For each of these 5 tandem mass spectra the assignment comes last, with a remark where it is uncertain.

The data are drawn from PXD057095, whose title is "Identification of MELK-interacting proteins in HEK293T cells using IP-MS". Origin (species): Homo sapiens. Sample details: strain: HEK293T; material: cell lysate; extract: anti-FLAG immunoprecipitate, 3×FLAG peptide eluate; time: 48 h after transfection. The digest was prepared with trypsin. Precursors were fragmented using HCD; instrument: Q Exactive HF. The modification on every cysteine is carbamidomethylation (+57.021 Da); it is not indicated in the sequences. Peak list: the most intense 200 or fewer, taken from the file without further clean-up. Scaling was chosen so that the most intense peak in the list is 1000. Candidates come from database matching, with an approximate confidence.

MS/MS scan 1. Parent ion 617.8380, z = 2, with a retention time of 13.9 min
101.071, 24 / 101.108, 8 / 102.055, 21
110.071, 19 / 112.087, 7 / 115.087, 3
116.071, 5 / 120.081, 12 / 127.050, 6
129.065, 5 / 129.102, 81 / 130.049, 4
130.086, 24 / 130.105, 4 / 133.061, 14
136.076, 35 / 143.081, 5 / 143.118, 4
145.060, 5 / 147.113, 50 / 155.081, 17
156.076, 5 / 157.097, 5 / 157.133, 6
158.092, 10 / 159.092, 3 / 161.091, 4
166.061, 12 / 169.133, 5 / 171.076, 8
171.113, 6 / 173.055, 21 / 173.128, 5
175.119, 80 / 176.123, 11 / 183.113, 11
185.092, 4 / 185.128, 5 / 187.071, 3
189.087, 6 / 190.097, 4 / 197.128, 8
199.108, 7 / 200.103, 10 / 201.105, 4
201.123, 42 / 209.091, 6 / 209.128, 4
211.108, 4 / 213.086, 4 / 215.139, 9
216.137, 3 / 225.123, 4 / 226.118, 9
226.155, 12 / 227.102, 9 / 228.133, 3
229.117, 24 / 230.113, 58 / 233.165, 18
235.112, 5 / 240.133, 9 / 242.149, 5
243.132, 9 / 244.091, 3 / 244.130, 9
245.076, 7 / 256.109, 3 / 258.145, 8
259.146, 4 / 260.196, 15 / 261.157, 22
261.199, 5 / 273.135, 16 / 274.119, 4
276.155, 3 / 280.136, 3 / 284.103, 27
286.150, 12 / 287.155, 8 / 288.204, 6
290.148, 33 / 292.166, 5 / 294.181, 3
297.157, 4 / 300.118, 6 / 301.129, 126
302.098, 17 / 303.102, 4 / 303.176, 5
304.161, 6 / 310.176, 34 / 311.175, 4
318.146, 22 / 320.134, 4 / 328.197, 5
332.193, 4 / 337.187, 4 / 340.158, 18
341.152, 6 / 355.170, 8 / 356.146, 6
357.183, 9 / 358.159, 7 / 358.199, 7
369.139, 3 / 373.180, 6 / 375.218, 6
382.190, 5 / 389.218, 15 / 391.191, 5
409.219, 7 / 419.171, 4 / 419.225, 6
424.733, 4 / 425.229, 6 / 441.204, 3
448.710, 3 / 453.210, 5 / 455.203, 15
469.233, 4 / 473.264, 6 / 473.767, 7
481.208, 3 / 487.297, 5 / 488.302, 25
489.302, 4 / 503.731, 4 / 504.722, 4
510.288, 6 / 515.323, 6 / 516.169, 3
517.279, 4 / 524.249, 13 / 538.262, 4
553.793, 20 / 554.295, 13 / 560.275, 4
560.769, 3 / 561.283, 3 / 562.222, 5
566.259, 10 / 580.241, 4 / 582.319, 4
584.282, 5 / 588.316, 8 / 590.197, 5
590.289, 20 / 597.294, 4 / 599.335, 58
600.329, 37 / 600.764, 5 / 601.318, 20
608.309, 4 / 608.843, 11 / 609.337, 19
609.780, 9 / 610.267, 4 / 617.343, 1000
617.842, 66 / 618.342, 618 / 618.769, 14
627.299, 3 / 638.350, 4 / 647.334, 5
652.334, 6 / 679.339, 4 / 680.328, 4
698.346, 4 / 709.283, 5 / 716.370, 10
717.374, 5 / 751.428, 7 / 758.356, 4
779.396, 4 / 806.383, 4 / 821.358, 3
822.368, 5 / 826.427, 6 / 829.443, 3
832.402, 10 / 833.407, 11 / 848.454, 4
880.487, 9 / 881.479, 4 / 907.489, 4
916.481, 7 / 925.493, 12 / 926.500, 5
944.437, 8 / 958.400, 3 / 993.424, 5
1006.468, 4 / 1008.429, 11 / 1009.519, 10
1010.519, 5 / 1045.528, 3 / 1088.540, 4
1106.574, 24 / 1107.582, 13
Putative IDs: {"KPEEIQTVYK": "99%"}
Modifications: none
Share of listed intensity explained: 12%
Cleavages seen: 9 of 9
Taxon: Homo sapiens
Assignments: 101.071 [imm Q], 101.108 [a(1)], 102.055 [imm E], 129.102 [y(1)-H2O], 130.086 [y(1)-NH3], 130.105 [y(1)-H2O 13C], 136.076 [imm Y], 147.113 [y(1)], 209.128 [b(2)-NH3], 226.155 [b(2)], 292.166 [y(2)-H2O], 310.176 [y(2)], 337.187 [b(3)-H2O], 510.288 [y(4)], 553.793 [y(9) 2+], 554.295 [y(9) 2+ 13C], 608.843 [prec-H2O 2+], 638.350 [y(5)], 751.428 [y(6)], 826.427 [b(7)], 880.487 [y(7)], 907.489 [b(8)-H2O], 925.493 [b(8)], 926.500 [b(8) 13C], 1009.519 [y(8)], 1010.519 [y(8) 13C], 1088.540 [b(9)], 1106.574 [y(9)], 1107.582 [y(9) 13C]

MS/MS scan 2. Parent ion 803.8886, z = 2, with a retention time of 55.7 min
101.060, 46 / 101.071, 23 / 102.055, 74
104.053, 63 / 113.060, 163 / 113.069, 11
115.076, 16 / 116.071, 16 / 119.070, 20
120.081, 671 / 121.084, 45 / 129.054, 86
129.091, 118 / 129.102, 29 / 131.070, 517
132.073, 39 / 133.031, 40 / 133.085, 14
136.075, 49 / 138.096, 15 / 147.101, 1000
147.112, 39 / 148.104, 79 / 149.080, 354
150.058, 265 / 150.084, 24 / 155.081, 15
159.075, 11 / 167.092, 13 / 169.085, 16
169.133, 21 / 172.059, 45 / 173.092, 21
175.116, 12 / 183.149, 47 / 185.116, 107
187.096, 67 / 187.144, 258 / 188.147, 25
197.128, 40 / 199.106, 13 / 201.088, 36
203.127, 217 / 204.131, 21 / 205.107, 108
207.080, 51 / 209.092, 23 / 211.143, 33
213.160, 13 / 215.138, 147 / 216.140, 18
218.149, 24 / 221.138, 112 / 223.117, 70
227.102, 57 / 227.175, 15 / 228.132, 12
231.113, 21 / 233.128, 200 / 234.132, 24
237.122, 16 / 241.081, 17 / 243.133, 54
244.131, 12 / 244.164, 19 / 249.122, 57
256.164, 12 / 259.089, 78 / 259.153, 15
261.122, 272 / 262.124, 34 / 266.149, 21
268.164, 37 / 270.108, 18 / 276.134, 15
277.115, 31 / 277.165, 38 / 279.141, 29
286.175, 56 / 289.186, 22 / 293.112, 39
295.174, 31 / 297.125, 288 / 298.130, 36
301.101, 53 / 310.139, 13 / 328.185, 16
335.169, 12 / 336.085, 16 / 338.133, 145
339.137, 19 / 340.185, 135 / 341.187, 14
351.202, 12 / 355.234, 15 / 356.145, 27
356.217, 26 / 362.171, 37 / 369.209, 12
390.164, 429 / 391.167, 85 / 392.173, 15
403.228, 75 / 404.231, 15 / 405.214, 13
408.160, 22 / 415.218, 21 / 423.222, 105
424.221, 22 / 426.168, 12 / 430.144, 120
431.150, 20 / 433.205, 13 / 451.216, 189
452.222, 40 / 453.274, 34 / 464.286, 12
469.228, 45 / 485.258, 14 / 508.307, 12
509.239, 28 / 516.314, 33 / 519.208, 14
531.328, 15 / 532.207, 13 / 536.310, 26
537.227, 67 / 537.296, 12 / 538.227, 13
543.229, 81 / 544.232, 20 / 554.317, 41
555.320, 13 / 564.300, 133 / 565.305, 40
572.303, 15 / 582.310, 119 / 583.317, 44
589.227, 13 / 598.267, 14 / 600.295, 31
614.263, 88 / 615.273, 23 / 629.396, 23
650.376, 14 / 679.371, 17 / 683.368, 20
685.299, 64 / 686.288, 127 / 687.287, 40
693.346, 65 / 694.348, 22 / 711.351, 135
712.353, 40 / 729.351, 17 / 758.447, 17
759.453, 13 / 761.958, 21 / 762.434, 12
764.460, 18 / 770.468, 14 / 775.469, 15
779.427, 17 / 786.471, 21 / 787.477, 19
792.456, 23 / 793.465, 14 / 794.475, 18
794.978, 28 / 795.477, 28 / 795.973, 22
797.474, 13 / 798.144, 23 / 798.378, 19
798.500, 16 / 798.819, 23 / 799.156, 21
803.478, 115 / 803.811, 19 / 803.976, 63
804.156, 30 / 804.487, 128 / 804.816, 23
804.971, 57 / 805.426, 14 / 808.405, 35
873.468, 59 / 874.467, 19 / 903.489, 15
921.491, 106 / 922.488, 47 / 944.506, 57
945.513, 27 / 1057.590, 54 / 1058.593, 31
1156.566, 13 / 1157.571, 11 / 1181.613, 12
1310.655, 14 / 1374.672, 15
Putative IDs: {"EPELLEPIPYEFM": "99%"}
Modifications: none
Share of listed intensity explained: 33%
Cleavages seen: 11 of 12
Taxon: Homo sapiens
Assignments: 102.055 [a(1)], 104.053 [imm M], 120.081 [imm F], 121.084 [imm F 13C], 136.075 [imm Y], 150.058 [y(1)], 199.106 [a(2)], 209.092 [b(2)-H2O], 227.102 [b(2)], 297.125 [y(2)], 298.130 [y(2) 13C], 338.133 [b(3)-H2O], 339.137 [b(3)-H2O 13C], 340.185 [internal PEL], 341.187 [internal PEL 13C], 356.145 [b(3)], 356.217 [internal ELL], 390.164 [internal PYE], 391.167 [internal PYE 13C], 392.173 [internal PYE 13C2], 408.160 [y(3)-H2O], 426.168 [y(3)], 451.216 [b(4)-H2O], 452.222 [b(4)-H2O 13C], 469.228 [b(4)], 485.258 [internal ELLE], 554.317 [a(5)], 555.320 [a(5) 13C], 564.300 [b(5)-H2O], 565.305 [b(5)-H2O 13C], 582.310 [b(5)], 583.317 [b(5) 13C], 589.227 [y(4)], 686.288 [y(5)], 687.287 [y(5) 13C], 693.346 [b(6)-H2O], 694.348 [b(6)-H2O 13C], 711.351 [b(6)], 712.353 [b(6) 13C], 808.405 [b(7)], 921.491 [b(8)], 922.488 [b(8) 13C], 1181.613 [b(10)], 1310.655 [b(11)]

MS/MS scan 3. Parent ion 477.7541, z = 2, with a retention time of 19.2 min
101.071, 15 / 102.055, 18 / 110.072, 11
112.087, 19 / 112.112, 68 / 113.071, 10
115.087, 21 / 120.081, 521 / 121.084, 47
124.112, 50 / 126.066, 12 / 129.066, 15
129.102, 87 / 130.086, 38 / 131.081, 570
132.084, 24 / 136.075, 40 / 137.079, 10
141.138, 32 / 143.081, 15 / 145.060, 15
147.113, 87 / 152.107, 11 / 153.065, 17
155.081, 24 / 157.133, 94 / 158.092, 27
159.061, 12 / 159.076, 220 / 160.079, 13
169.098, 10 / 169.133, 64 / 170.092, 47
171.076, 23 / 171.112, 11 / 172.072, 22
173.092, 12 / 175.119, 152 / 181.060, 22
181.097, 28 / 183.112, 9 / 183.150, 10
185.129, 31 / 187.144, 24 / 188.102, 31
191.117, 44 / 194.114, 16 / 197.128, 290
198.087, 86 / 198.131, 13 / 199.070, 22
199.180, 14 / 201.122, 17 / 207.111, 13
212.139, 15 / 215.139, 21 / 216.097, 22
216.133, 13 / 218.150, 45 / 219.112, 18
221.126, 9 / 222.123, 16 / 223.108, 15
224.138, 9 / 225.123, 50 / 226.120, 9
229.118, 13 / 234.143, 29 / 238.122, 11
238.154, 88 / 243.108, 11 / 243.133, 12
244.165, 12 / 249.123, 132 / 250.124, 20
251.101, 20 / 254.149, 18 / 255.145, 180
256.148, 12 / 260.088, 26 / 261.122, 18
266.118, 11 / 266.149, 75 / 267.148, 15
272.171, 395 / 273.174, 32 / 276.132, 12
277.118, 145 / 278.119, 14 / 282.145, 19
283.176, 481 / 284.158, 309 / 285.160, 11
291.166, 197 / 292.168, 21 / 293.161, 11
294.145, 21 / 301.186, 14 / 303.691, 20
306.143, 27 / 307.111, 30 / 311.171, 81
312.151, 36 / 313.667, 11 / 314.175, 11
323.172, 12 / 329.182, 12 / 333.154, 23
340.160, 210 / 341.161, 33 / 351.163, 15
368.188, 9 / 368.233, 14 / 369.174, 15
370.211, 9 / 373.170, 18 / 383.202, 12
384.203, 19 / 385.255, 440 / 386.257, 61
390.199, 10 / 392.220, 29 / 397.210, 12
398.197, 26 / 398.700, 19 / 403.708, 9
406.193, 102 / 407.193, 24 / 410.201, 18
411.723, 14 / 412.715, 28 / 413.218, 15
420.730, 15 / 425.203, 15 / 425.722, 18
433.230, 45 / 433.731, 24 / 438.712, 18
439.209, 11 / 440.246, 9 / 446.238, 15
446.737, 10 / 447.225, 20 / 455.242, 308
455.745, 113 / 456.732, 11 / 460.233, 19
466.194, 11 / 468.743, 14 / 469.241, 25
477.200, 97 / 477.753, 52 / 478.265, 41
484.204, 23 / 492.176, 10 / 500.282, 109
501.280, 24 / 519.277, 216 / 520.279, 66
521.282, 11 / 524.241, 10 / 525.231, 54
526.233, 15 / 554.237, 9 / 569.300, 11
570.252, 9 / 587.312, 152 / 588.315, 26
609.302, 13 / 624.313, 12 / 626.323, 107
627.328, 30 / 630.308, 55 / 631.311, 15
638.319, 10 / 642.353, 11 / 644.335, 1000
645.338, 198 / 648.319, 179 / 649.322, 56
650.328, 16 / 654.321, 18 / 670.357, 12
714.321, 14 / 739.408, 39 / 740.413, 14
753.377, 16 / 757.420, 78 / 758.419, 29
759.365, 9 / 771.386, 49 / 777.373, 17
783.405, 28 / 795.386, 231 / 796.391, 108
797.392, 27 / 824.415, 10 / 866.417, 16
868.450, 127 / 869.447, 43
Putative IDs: {"NT[Dehydrated]LGSDLPR": "85%"}
Modifications: dehydration on T2
Share of listed intensity explained: 36%
Cleavages seen: 8 of 8
Taxon: Homo sapiens
Assignments: 112.087 [imm R-NH3], 158.092 [y(1)-NH3], 170.092 [a(2)], 175.119 [y(1)], 181.060 [b(2)-NH3], 198.087 [b(2)], 254.149 [internal T[Dehydrated]LG], 255.145 [y(2)-NH3], 256.148 [y(2)-NH3 13C], 260.088 [internal GSD], 272.171 [y(2)], 273.174 [y(2) 13C], 283.176 [a(3)], 293.161 [b(3)-H2O], 294.145 [b(3)-NH3], 311.171 [b(3)], 313.667 [y(6)-H2O 2+], 351.163 [b(4)-NH3], 368.233 [y(3)-NH3], 370.211 [y(7)-H2O 2+], 373.170 [internal LGSD], 385.255 [y(3)], 386.257 [y(3) 13C], 411.723 [y(8)-H2O 2+], 420.730 [y(8) 2+], 468.743 [prec-H2O 2+], 469.241 [prec-NH3 2+], 477.753 [prec 2+], 500.282 [y(4)], 569.300 [y(5)-H2O], 570.252 [b(6)], 587.312 [y(5)], 588.315 [y(5) 13C], 626.323 [y(6)-H2O], 627.328 [y(6)-H2O 13C], 644.335 [y(6)], 645.338 [y(6) 13C], 739.408 [y(7)-H2O], 740.413 [y(7)-H2O 13C], 757.420 [y(7)], 758.419 [y(7) 13C]

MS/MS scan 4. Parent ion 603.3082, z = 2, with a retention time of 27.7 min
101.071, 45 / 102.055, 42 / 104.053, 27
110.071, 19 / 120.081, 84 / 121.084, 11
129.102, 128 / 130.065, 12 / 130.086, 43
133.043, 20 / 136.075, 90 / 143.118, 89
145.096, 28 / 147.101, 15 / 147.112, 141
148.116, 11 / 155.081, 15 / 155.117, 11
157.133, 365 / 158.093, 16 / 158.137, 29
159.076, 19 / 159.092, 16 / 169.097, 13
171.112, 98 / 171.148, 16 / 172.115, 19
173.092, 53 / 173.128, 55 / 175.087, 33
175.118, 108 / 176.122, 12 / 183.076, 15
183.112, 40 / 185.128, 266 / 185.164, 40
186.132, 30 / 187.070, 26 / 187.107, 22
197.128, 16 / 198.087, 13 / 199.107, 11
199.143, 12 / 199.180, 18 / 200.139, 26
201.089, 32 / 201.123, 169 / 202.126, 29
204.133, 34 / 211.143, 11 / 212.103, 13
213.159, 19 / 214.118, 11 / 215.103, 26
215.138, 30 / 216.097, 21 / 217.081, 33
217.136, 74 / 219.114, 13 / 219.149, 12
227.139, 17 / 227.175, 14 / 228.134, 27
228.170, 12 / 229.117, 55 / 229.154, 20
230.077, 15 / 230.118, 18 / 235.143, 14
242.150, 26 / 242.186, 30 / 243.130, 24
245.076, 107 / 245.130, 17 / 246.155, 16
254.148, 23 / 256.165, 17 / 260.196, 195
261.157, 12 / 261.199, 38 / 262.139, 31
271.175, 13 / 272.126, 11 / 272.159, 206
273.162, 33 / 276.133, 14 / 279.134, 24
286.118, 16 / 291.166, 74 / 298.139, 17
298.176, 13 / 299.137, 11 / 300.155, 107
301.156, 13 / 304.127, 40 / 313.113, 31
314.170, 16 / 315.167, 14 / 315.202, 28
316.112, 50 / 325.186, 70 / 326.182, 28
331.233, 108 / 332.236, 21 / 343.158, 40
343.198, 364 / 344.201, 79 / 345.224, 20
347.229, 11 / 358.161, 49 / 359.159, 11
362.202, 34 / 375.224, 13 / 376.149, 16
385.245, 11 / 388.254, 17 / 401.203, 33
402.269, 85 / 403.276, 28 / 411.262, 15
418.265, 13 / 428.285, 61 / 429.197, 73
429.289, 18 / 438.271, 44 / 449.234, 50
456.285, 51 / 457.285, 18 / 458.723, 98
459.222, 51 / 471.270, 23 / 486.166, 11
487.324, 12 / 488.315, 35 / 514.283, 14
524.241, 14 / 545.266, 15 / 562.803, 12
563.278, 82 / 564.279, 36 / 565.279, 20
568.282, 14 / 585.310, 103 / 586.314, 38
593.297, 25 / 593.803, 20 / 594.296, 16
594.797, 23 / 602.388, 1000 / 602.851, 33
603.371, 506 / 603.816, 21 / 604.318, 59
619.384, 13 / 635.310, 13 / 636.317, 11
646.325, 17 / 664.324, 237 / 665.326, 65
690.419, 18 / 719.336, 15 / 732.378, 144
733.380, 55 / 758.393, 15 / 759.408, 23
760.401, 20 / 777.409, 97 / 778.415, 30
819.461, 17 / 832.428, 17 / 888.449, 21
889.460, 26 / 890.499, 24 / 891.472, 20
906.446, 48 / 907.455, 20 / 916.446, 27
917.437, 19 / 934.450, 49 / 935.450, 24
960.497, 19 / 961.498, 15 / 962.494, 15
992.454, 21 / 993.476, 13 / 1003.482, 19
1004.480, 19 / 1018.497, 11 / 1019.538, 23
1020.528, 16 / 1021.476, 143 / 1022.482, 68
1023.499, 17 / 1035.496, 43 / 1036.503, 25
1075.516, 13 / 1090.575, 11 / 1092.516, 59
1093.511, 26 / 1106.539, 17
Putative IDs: {"LADEITNSASGK": "90%"}
Modifications: none
Share of listed intensity explained: 29%
Cleavages seen: 11 of 11
Taxon: Homo sapiens
Assignments: 102.055 [imm E], 129.102 [y(1)-H2O], 130.086 [y(1)-NH3], 147.112 [y(1)], 148.116 [y(1) 13C], 157.133 [a(2)], 158.137 [a(2) 13C], 185.128 [b(2)], 186.132 [b(2) 13C], 187.107 [y(2)-NH3], 198.087 [internal ASG-H2O], 204.133 [y(2)], 216.097 [internal ASG], 272.159 [a(3)], 273.162 [a(3) 13C], 291.166 [y(3)], 300.155 [b(3)], 301.156 [b(3) 13C], 316.112 [internal ADE], 358.161 [internal DEI], 362.202 [y(4)], 401.203 [a(4)], 429.197 [b(4)], 449.234 [y(5)], 545.266 [y(6)-H2O], 563.278 [y(6)], 564.279 [y(6) 13C], 565.279 [y(6) 13C2], 664.324 [y(7)], 665.326 [y(7) 13C], 777.409 [y(8)], 778.415 [y(8) 13C], 906.446 [y(9)], 907.455 [y(9) 13C], 1021.476 [y(10)], 1022.482 [y(10) 13C], 1092.516 [y(11)], 1093.511 [y(11) 13C]

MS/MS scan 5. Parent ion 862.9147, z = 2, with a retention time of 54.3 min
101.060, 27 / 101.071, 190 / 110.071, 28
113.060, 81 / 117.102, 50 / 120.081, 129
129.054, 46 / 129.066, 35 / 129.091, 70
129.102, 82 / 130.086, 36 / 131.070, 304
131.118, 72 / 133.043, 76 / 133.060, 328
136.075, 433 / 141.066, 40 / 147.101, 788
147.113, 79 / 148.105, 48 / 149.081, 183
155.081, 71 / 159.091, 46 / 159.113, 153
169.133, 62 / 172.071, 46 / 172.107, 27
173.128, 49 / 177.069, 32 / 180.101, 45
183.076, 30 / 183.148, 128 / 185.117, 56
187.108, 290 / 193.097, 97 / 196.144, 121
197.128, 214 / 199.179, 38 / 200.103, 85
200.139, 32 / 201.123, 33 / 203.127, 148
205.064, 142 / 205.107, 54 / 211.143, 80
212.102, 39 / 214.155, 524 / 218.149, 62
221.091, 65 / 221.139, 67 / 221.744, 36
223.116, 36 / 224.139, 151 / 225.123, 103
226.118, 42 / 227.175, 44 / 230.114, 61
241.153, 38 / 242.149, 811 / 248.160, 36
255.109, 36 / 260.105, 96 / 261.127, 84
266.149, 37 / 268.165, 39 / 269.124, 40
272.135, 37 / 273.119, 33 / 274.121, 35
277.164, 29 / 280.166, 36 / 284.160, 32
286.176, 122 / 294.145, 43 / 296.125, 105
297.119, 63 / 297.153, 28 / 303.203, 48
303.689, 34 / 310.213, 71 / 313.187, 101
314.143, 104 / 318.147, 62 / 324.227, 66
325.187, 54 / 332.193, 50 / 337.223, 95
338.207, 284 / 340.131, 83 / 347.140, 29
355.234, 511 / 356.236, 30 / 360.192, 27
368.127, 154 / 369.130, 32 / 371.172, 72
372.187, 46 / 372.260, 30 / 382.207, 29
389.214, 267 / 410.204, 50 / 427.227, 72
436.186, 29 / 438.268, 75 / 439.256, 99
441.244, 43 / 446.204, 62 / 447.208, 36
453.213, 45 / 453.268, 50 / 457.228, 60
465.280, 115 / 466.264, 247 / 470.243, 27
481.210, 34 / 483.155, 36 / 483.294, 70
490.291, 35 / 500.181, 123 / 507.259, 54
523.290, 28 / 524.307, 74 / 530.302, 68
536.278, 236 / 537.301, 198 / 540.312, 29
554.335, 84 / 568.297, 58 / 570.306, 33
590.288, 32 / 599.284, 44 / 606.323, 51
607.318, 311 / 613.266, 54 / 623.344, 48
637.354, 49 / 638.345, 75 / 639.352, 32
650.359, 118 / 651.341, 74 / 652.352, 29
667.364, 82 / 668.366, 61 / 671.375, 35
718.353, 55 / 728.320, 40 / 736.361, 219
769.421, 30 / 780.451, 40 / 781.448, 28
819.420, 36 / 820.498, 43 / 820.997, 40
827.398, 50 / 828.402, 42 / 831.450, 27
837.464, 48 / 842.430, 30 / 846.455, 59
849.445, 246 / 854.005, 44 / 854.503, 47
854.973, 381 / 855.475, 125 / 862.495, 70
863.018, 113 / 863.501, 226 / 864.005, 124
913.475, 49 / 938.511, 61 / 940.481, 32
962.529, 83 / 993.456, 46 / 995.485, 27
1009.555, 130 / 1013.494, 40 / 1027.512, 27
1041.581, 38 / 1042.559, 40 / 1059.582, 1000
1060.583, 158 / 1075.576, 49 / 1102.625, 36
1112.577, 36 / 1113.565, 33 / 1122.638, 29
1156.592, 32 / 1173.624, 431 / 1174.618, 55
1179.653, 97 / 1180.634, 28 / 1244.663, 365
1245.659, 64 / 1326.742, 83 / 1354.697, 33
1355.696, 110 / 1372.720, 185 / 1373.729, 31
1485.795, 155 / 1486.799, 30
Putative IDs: {"SVVCPILDEVIM[Oxidation]GYN": "70%"}
Assignments: 133.043 [imm C(cam)], 133.060 [y(1)], 136.075 [imm Y], 159.113 [a(2)], 187.108 [b(2)], 268.165 [b(3)-H2O], 286.176 [b(3)], 296.125 [y(2)], 436.186 [y(4)-CH4SO], 446.204 [b(4)], 447.208 [b(4) 13C], 483.155 [y(4)-NH3], 500.181 [y(4)], 613.266 [y(5)], 769.421 [b(7)], 995.485 [b(9)-H2O], 1013.494 [b(9)], 1112.577 [b(10)]